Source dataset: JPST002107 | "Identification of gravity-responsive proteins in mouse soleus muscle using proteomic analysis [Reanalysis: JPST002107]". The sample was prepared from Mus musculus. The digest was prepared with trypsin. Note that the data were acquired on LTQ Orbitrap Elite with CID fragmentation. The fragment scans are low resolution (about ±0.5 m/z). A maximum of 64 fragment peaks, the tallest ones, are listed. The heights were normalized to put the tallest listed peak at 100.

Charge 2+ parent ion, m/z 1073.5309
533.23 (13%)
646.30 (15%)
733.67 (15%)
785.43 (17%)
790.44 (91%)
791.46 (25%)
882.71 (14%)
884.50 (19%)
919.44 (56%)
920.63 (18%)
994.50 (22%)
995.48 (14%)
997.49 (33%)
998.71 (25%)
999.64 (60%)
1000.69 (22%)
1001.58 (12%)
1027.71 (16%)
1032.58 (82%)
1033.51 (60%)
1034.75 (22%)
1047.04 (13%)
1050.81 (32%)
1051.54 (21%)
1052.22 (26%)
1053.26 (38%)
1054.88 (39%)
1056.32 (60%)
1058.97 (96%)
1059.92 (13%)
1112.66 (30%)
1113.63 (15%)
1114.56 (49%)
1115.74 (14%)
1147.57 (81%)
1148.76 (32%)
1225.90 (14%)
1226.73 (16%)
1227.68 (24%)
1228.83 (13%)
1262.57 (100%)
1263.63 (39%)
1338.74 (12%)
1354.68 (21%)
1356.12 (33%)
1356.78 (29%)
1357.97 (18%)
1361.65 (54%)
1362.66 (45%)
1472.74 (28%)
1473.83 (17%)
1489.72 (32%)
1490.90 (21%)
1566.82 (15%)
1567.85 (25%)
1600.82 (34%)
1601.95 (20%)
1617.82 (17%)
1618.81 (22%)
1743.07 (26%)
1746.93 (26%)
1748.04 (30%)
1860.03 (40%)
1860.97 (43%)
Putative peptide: (cam)-TKLEQQVDDLEGSLEQEK
Confidence in the match: favoured
Alternatives: TK(cam)LEQQVDDLEGSLEQEK - outside chance
The site of the modification is ambiguous.
Interpreted peaks for the leading candidate:
ion	m/z
y4	533.23
y5	646.30
b6	785.43
y7	790.44
y7 13C	791.46
b7	884.50
y8	919.44
y8 13C	920.63
y17^2+	994.50
b8	999.64
b8 13C	1000.69
y9	1032.58
y9 13C	1033.51
b9	1114.56
b9 13C	1115.74
y10	1147.57
y10 13C	1148.76
b10	1227.68
b10 13C	1228.83
y11	1262.57
y11 13C	1263.63
b11-H2O	1338.74
b11	1356.78
b11 13C	1357.97
y12	1361.65
y12 13C	1362.66
y13-NH3 or a13	1472.74
y13	1489.72
y13 13C	1490.90
y14	1617.82
y15	1746.93
y15 13C	1748.04
y16	1860.03
y16 13C	1860.97